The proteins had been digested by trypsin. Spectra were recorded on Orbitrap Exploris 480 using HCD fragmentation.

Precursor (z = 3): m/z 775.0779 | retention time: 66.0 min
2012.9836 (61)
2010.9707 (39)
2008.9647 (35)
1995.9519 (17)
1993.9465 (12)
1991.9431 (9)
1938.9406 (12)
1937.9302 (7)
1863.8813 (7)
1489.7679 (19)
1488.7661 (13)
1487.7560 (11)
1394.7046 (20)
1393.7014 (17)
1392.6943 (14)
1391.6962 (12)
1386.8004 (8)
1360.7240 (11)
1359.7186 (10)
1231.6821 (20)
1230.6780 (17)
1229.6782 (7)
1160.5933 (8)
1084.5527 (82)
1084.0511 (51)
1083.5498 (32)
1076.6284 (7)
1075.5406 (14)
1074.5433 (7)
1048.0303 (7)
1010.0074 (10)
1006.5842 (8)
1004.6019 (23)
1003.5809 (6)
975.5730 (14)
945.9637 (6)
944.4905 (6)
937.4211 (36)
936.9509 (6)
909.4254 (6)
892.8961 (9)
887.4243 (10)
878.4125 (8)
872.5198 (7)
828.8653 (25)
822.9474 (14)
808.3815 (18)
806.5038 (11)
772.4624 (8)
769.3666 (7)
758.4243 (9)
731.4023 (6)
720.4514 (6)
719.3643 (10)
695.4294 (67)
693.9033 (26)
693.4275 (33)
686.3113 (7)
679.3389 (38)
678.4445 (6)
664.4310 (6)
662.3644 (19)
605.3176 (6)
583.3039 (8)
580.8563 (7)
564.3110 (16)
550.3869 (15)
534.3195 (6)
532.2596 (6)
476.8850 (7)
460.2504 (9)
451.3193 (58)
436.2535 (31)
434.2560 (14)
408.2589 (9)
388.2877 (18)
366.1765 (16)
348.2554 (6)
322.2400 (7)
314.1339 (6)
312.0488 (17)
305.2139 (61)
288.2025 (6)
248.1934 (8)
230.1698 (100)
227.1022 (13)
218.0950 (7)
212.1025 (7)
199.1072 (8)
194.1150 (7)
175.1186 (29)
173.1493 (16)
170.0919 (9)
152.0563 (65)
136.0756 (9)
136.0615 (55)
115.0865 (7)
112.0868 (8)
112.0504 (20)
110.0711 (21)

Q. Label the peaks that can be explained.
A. 451.3193: y1, 550.3869: y2, 678.4445: y3, 806.5038: y5, 1004.6019: y7, 580.8563: y8(2+), 1386.8004: y10, 693.9033: y10(2+), 758.4243: y11(2+), 822.9474: y12(2+), 944.4905: y14(2+), 436.2535: b1, 564.3110: b2, 679.3389: b3, 808.3815: b4, 937.4211: b5, 887.4243: b13(2+), 936.9509: b14(2+), 878.4125: b13-H2O(2+), 408.2589: a1, 909.4254: a5, 112.0868: imm R-NH3, 305.2139: cleaved tag

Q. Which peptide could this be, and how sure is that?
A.
1. [TMTpro]-MQDEEPERPTGAQVK[TMTpro] (99%)

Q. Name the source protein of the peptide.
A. Actin filament-associated protein 1-like 1 (AFAP1L1, Q8TED9), residues 565 to 579.

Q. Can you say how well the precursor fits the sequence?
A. The calculated value is m/z 775.0784, and the resulting error is -0.7 ppm.

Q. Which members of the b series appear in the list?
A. b1, b2, b3, b4, b5, b13 and b14.

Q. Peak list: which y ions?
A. y1, y2, y3, y5, y7, y8, y10, y11, y12 and y14.